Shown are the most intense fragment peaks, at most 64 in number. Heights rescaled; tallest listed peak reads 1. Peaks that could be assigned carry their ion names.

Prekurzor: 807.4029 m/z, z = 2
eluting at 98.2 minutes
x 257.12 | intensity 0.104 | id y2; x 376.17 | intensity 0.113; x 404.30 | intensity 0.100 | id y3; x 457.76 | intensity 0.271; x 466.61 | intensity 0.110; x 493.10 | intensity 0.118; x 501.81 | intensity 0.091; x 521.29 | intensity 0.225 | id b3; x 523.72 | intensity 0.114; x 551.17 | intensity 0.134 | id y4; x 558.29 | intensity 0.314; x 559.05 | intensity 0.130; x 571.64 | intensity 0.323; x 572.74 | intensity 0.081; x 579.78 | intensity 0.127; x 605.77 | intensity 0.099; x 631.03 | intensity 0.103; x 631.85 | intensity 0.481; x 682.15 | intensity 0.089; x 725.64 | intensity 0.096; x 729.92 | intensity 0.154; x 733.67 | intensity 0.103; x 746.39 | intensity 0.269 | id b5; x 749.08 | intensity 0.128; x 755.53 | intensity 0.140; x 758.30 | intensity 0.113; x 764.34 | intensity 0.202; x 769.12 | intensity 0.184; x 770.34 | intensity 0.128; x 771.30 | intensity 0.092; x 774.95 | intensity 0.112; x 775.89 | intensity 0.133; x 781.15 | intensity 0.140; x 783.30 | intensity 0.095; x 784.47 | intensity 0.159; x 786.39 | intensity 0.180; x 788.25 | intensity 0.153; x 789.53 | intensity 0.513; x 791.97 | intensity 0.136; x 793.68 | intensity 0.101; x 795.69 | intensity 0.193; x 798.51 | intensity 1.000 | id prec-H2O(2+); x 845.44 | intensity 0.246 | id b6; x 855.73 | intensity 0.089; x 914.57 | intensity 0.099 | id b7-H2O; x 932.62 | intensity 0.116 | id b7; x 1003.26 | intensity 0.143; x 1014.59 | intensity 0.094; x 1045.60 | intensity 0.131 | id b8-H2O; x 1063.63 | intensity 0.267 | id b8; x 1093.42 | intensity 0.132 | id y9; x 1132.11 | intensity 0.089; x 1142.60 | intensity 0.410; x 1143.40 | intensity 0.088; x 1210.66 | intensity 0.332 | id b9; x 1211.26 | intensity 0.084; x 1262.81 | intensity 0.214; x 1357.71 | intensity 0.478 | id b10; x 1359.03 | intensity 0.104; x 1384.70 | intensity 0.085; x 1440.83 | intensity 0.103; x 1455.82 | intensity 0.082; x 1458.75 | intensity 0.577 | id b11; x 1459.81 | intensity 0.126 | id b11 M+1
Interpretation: [TMT6plex]-SGFPQVSMFFTH
Confidence: 0.99
Mods: a TMT 6/10/11-plex tag on the N-terminus
Molecular formula: C73[13C]4H109N16[15N]O19S
Precursor mass error: +0.1 ppm
Cleavages seen: 8 of 11
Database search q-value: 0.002
Source protein: Histidine-rich glycoprotein (HRG, P04196)

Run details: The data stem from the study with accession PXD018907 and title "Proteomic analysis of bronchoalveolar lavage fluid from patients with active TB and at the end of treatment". Organism of origin: Homo sapiens. Experimental condition: material: bronchoalveolar lavage fluid supernatant; mixed groups: active TB pretreatment and end of treatment in one TMT set; extract: albumin and IgG depleted, C18 StageTip fractionated peptides; fraction: fraction 9. The proteins had been digested by trypsin. How were the spectra acquired? On Orbitrap Fusion Lumos, using CID. Low-resolution MS/MS; allow 0.5 m/z on fragment masses.